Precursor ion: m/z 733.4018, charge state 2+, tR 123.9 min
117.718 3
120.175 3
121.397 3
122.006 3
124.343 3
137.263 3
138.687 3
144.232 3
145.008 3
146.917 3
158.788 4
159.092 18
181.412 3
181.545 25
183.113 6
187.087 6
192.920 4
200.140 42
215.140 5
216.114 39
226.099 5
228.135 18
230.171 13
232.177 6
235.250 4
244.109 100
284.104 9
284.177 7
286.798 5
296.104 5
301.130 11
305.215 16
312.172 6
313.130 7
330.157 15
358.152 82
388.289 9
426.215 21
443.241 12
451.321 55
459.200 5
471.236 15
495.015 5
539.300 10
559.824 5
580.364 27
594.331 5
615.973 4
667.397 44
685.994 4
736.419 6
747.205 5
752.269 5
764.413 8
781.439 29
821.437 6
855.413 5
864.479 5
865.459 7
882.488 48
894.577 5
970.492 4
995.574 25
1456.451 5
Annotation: {"451.32": "y1 +K[+304.2071]", "580.36": "y2 +E", "667.40": "y3 +S", "781.44": "y4 +N", "882.49": "y5 +T", "995.57": "y6 +L", "244.11": "b2 +GW", "358.15": "b3 +N", "471.24": "b4 +I", "764.41": "y4-NH3", "864.48": "y5-H2O", "865.46": "y5-NH3", "226.10": "b2-H2O", "216.11": "a2", "330.16": "a3", "443.24": "a4", "200.14": "int NI-CO", "215.14": "int LT", "228.14": "int NI", "301.13": "int WN", "159.09": "immonium W", "305.22": "intact tag"}
Possible sequences: {"GWNILTNSEK[+304.2071]": "99%"}
Calculated mass: 1464.7897 Da
Mass error: -0.5 ppm
Share of listed intensity explained: 71%
Cleavages seen: 8 of 9
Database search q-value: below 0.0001
Organism: Mus musculus

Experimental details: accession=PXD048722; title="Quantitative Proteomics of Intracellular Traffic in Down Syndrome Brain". Sample organism: Mus musculus. Cleavage enzyme: trypsin. MS used: Orbitrap Fusion.